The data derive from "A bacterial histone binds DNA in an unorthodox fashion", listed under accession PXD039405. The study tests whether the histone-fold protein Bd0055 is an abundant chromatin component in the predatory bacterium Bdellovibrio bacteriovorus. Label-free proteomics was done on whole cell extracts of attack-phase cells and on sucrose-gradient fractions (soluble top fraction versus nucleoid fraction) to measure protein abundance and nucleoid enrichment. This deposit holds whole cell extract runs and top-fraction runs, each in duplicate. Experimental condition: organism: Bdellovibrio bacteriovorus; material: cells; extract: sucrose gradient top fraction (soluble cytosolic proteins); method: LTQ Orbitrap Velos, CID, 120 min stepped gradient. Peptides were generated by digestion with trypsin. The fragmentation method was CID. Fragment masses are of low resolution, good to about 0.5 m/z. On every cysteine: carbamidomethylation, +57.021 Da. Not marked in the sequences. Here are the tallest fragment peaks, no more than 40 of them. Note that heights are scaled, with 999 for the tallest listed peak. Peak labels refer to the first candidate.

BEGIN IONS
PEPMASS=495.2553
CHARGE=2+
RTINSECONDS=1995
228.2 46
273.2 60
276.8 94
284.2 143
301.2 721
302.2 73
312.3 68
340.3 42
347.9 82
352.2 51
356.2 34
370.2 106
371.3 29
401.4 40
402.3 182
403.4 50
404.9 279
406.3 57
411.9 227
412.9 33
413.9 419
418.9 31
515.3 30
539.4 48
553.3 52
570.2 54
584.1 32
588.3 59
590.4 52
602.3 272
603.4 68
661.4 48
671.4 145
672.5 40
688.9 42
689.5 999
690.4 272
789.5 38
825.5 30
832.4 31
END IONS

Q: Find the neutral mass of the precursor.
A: The expression (m/z − 1.00728) × 2 evaluates to 988.496 Da.

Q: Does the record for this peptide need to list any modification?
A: No modifications to list.

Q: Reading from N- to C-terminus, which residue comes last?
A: Lysine, written K.

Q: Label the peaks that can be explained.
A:
* 402.3 = y4
* 515.3 = y5 +L
* 602.3 = y6 +S
* 689.5 = y7 +S
* 413.9 = y8²⁺ +H
* 301.2 = b2 +YH
* 588.3 = b5 +SSL
* 671.4 = y7-H2O
* 404.9 = y8-H2O²⁺
* 284.2 = b2-NH3
* 370.2 = b3-H2O
* 825.5 = b8-H2O
* 273.2 = a2
* 371.3 = b3-H2O isotope
* 403.4 = y4 isotope
* 603.4 = y6 isotope
* 690.4 = y7 isotope

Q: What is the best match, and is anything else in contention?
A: YHSSLPGTK
Posterior probability: 99%

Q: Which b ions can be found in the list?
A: b2 and b5.

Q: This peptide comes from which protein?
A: Xanthine dehydrogenase (B9G79_06140, A0A1Z3N6T0, Bdellovibrio bacteriovorus), residues 36 to 44.